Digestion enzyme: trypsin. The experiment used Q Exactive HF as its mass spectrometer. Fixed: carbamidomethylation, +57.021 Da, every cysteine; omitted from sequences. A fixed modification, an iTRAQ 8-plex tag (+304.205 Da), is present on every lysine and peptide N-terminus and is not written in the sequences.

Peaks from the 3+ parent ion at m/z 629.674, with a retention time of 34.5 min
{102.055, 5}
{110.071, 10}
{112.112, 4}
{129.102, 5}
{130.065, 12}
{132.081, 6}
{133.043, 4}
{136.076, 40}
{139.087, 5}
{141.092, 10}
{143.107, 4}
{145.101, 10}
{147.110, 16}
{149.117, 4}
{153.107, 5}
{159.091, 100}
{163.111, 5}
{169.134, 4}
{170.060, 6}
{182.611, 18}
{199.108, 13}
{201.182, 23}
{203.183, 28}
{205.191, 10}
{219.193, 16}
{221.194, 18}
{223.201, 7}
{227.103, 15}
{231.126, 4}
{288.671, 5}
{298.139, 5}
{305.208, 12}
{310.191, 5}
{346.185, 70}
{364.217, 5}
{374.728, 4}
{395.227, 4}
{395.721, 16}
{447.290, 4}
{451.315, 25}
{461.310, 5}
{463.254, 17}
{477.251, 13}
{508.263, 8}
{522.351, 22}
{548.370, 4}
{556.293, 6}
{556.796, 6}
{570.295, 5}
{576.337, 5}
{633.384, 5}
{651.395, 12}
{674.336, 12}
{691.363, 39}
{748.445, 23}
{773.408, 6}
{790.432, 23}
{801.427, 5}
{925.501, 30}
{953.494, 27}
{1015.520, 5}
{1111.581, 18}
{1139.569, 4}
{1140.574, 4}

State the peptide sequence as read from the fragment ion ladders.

The precursor, m/z 629.674 with charge state 3+, has neutral mass 1886.000 Da.

y-ion series, C-terminus onward, starting at 19.018 (water plus a proton):
y1 451.315: +432.297 = K(+304.21)
y2 522.351: +71.036 = A
y3 651.395: +129.044 = E
y4 748.445: +97.050 = P
Between the last y ion and the whole peptide (MH+): 1138.56 = an unread stretch

b-ion ladder, read starting at the N-terminus, from a single proton (1.007):
b1 461.310: +460.303 = R with the terminal +304.21
b2 576.337: +115.027 = D
b3 691.363: +115.026 = D
b4 790.432: +99.069 = V
b5 953.494: +163.062 = Y
b6 1139.569: +186.075 = W

Peptide: RDDVYWPEAK | calculated mass: 1886.015 Da.

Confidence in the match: confident, 99%
Peaks accounted for:
| m/z | ion |
|---|---|
| 102.055 | imm E |
| 136.076 | imm Y |
| 159.091 | imm W |
| 199.108 | int(PE-CO) |
| 227.103 | int(PE) |
| 288.671 | b2^2+ |
| 298.139 | int(PEA) |
| 305.208 | intact tag |
| 346.185 | b3^2+ |
| 374.728 | y4^2+ |
| 395.721 | b4^2+ |
| 451.315 | y1 |
| 461.310 | b1 |
| 477.251 | b5^2+ |
| 522.351 | y2 |
| 570.295 | b6^2+ |
| 576.337 | b2 |
| 633.384 | y3-H2O |
| 651.395 | y3 |
| 674.336 | b3-NH3 |
| 691.363 | b3 |
| 748.445 | y4 |
| 773.408 | b4-NH3 |
| 790.432 | b4 |
| 925.501 | a5 |
| 953.494 | b5 |
| 1111.581 | a6 |
| 1139.569 | b6 |
| 1140.574 | b6 isotope |